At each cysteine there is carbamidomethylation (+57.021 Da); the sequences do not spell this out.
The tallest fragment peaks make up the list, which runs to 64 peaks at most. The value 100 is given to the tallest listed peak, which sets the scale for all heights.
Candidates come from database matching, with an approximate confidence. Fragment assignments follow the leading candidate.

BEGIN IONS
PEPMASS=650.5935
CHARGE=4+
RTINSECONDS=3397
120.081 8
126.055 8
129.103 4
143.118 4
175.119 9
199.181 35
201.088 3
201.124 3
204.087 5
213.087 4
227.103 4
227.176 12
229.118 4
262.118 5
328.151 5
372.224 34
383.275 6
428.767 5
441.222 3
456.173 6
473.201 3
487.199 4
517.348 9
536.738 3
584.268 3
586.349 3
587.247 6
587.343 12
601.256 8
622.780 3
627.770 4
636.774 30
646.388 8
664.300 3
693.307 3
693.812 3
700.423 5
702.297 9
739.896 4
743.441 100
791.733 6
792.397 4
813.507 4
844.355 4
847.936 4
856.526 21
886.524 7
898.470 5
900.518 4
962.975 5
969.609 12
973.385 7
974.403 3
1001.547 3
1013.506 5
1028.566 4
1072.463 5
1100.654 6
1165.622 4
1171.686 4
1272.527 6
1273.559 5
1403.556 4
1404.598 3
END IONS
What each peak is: 175.119 (y1 +R), 517.348 (y4 +TLK), 646.388 (y5 +E), 743.441 (y6 +P), 372.224 (y6²⁺), 856.526 (y7 +L), 428.767 (y7²⁺), 969.609 (y8 +L), 1100.654 (y9 +M), 1171.686 (y10 +A), 586.349 (y10²⁺), 227.176 (b2 +IL), 199.181 (a2), 201.088 (internal EA), 201.124 (internal EV-CO), 213.087 (internal PD), 227.103 (internal PE), 229.118 (internal EV), 328.151 (internal PET), 456.173 (internal PDQD), 584.268 (internal PDQDK)
Sequence: ILPDQDKMEEVEAMLLPETLKR as its M+1 isotope
Estimated confidence: probable
Elemental formula: C113H192N28O37S2
Backbone bonds with an ion: 9 of 21
From protein: Alpha-1-antichymotrypsin (SERPINA3, P01011)
Protein positions: 277-298
Observed mass: 2598.345 Da (M+1 peak)
Residues the ladder does not order: P3-E12, T19-K21

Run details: Source species: Homo sapiens. Dissociation method: HCD.